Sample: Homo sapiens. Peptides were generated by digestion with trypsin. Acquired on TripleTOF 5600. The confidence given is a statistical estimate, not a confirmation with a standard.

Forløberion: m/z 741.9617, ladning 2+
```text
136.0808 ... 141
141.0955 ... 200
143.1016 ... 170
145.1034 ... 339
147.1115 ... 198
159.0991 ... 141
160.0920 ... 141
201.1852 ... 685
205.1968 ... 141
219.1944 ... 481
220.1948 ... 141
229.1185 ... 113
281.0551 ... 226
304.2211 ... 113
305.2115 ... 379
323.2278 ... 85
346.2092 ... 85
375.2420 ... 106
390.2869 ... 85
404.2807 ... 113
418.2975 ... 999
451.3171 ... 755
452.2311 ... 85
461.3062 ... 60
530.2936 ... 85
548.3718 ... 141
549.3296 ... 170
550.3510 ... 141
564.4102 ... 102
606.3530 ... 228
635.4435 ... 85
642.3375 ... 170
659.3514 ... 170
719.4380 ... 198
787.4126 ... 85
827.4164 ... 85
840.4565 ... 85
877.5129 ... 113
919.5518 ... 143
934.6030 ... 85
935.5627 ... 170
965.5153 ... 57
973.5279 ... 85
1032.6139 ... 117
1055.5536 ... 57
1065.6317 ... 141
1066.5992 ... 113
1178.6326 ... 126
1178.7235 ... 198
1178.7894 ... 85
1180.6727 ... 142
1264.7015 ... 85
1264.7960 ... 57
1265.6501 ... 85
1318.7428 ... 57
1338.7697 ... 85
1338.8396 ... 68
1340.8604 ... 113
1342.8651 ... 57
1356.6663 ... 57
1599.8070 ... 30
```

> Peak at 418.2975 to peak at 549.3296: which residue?
A residue mass of 131.0405, that of methionine (M), matches the observed gap of 131.0321.

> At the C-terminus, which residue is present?
That is lysine (K).

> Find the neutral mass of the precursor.
1481.909 Da, obtained as 2 × (m/z − 1.00728).

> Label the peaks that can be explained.
y1 451.3171, y2 564.4102, y3 635.4435, y6 934.6030, y7 1065.6317, b1 418.2975, b2 549.3296, b3 606.3530, b4 719.4380, b7 1032.6139, cleaved tag 305.2115

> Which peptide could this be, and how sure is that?
#1 [+304.2054]-LMGLEALK[+304.2054] 0.99

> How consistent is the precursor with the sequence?
The m/z should be 741.9623 in theory, so the error is -0.8 ppm.

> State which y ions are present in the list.
y1, y2, y3, y6 and y7.

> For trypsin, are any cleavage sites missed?
There are none.

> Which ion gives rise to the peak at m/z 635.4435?
mz=635.4435; ion=y3; description=the last 3 residues (ALK), charge 1+